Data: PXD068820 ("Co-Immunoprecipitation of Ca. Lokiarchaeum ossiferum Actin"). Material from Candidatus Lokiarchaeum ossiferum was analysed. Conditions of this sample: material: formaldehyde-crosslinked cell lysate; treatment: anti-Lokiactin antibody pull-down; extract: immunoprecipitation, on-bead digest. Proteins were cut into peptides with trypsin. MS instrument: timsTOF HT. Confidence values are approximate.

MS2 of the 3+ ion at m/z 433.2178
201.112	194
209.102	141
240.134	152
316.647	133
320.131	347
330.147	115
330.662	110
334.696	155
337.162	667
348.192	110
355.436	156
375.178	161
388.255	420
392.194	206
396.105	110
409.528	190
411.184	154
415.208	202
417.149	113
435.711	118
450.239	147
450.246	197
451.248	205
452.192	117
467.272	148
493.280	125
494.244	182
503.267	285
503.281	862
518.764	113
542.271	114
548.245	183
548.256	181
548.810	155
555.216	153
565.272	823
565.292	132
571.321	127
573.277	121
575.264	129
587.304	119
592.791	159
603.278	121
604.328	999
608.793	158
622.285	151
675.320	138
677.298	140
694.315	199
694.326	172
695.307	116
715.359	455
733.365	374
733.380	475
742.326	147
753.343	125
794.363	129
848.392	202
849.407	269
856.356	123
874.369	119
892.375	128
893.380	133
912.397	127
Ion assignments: 388.255 [y3], 503.281 [y4], 604.328 [y5], 733.365 [y6], 848.392 [y7], 209.102 [b2], 337.162 [b3], 450.246 [b4], 565.272 [b5], 694.315 [b6], 587.304 [y5-NH3], 715.359 [y6-H2O], 320.131 [b3-NH3], 548.245 [b5-NH3], 892.375 [b8-H2O], 893.380 [b8-H2O iso1]
Possible peptides: {"AHQIDETDIQK": "99%"}
Molecular formula: C54H88N16O21; Precursor error: +0.4 ppm; Explained intensity: 46%; Backbone bonds with an ion: 7 of 10; Organism: Candidatus Lokiarchaeum